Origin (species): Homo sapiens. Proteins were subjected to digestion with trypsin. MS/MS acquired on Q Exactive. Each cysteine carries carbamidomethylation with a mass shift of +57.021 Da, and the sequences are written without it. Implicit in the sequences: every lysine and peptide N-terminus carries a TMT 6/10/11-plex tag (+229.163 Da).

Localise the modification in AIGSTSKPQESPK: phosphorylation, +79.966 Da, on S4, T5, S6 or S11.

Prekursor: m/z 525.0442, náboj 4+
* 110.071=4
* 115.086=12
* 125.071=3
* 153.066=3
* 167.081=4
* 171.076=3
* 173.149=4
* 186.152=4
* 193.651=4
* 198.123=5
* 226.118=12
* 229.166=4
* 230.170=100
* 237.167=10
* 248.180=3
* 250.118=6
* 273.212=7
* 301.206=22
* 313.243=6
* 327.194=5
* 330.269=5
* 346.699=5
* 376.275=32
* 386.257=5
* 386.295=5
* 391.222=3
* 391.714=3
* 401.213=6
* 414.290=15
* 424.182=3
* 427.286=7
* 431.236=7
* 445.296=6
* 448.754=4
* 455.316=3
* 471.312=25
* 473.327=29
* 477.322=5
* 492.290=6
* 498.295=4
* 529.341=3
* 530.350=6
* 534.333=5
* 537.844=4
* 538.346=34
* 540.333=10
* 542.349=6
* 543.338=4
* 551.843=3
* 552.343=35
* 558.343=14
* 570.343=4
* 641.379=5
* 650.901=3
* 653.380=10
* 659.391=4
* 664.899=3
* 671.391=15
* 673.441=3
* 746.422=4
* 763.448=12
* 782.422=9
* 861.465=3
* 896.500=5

The position is S11, as in AIGSTSKPQES(ph)PK. Agreement with b7(2+) at 552.343, b9(2+) at 664.899 and b6 at 746.422 is found for S11 but not for S6. A fit to b7(2+) at 552.343, b5 at 659.391 and b6 at 746.422 is obtained with S11 and not with T5. The assignment to S11 agrees with b7(2+) at 552.343, b4 at 558.343 and b5 at 659.391, while the assignment to S4 does not.

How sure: 0.99
Marked peaks: 230.170 tag ion; 552.343 b7(2+); 376.275 y1; 473.327 y2; 471.312 b3; 301.206 b1; 414.290 b2; 671.391 y4-H3PO4; 558.343 b4; 226.118 PQ internal; 237.167 y2(2+); 540.333 b4-H2O; 427.286 SK-H2O internal; 273.212 a1; 542.349 y3-H3PO4; 445.296 SK internal; 530.350 a4; 896.500 y6-H3PO4; 386.295 a2; 198.123 PQ-CO internal; 641.379 b5-H2O; 448.754 y6-H3PO4(2+); 659.391 b5; 543.338 b7-H2O(2+); 746.422 b6; 455.316 y2-H2O; 664.899 b9(2+)